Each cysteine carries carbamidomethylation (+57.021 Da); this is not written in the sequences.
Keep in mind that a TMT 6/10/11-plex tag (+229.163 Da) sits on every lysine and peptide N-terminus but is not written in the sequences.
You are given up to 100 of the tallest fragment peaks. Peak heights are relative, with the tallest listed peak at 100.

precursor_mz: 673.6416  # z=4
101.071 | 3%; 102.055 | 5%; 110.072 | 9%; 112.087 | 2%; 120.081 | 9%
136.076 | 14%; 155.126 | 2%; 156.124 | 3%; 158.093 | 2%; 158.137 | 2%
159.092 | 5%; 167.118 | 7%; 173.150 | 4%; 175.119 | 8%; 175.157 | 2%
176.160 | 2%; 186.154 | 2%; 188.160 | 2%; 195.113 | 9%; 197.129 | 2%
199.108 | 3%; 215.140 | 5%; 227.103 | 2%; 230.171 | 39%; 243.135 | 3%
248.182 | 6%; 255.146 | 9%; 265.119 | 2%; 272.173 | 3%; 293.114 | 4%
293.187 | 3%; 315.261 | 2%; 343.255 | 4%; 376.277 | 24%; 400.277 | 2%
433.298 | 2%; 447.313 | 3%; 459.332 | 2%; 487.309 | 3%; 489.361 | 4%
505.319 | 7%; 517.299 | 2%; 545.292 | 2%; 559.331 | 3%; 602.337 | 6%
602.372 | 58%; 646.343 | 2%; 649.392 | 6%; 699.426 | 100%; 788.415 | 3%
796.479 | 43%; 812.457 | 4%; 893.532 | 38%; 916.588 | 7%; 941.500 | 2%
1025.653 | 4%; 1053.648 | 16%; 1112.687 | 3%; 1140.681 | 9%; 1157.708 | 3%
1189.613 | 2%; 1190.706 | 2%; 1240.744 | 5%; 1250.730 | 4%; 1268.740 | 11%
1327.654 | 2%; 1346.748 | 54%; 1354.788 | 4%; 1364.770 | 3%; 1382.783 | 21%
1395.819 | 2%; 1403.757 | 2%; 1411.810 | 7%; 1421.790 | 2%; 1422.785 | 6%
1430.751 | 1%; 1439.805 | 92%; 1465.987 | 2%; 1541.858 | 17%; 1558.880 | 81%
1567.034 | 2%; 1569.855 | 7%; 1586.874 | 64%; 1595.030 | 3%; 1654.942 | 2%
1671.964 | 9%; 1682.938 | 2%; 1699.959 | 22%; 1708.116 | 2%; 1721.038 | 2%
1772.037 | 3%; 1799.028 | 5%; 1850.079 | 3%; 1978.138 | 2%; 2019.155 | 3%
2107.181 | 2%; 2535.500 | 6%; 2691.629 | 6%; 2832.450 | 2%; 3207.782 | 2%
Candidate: LSEKHSQNGFIVPPPPEK
Match confidence: 0.99
Molecular formula: C115[13C]12H202N27[15N]3O33 | Theoretical neutral mass: 2690.5364 Da | Error: +0.3 ppm | Share of listed intensity explained: 75% | Bonds covered: 16 of 17 | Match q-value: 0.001 | Taxon: Homo sapiens | Residues the ladder does not order: S2-E3
Ion assignments: 376.277 = y1, 505.319 = y2, 602.372 = y3, 699.426 = y4, 796.479 = y5, 893.532 = y6, 343.255 = b1, 559.331 = b3, 916.588 = b4, 1053.648 = b5, 1140.681 = b6, 1268.740 = b7, 1382.783 = b8, 1439.805 = b9, 1586.874 = b10, 1699.959 = b11, 1799.028 = b12, 487.309 = y2-H2O, 1250.730 = b7-H2O, 1364.770 = b8-H2O, 1421.790 = b9-H2O, 1422.785 = b9-NH3, 1569.855 = b10-NH3, 1682.938 = b11-NH3, 315.261 = a1, 1025.653 = a5, 1112.687 = a6, 1240.744 = a7, 1354.788 = a8, 1411.810 = a9, 1558.880 = a10, 1671.964 = a11, 167.118 = internal PP-CO, 195.113 = internal PP, 197.129 = internal VP, 199.108 = internal PE-CO, 227.103 = internal PE, 101.071 = immonium Q, 102.055 = immonium E, 110.072 = immonium H, 120.081 = immonium F, 230.171 = cleaved tag

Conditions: The specimen is from Homo sapiens. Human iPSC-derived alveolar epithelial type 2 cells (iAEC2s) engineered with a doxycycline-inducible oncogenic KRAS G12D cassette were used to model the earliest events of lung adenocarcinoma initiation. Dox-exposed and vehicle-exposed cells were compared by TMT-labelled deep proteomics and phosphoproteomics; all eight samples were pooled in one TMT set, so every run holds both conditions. Sample details: strain: iPSC line with NKX2-1 GFP and SFTPC tdTomato reporters; material: iPSC-derived alveolar epithelial type 2 cells; genotype: doxycycline-inducible KRAS G12D in AAVS1; extract: whole proteome; tmt mix: doxycycline vs vehicle. Digestion of the proteins employed trypsin. The mass spectrometer was Q Exactive HF-X. Fragment peaks have been charge-reduced to 1+ wherever their charge could be determined.